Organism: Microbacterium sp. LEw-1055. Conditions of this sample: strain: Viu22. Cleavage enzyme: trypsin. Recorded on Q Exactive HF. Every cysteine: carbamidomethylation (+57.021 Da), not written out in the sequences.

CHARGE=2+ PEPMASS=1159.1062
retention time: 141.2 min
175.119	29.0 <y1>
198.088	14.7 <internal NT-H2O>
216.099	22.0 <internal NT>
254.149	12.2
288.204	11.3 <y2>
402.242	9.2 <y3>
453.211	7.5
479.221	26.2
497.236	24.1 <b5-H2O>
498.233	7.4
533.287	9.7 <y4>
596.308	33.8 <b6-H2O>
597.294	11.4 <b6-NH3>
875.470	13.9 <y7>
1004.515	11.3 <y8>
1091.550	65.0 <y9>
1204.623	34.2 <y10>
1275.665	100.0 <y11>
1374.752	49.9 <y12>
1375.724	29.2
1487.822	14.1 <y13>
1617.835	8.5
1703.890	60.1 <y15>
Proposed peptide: EGINTVSELVALSETQLMNIR [0.99]
Error: -0.7 ppm | Cleavages seen: 12 of 20